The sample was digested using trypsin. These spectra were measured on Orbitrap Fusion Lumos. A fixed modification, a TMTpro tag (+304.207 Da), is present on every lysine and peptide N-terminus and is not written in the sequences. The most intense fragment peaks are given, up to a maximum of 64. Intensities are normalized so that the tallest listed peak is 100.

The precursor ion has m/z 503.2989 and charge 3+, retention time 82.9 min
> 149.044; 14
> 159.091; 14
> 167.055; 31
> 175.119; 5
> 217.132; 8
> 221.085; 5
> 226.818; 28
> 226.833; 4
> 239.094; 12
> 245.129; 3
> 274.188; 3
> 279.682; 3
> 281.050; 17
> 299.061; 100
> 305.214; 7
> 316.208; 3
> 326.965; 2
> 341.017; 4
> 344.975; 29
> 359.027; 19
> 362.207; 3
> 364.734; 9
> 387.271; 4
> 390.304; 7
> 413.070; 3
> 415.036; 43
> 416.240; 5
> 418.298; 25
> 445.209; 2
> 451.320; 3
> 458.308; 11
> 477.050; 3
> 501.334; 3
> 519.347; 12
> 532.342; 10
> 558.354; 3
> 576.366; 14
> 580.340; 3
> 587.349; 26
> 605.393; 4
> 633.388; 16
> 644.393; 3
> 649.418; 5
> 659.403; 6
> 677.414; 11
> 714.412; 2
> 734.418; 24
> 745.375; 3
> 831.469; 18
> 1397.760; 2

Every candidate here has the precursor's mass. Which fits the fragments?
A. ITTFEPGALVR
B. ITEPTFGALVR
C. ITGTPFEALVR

Option C.

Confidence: near certain
Fragment assignments:
- 175.119: y1
- 274.188: y2
- 305.214: intact tag
- 387.271: y3
- 390.304: a1
- 416.240: y7^2
- 418.298: b1
- 445.209: internal PFEA
- 458.308: y4
- 501.334: b2-H2O
- 519.347: b2
- 558.354: b3-H2O
- 576.366: b3
- 587.349: y5
- 649.418: a4
- 659.403: b4-H2O
- 677.414: b4
- 734.418: y6
- 831.469: y7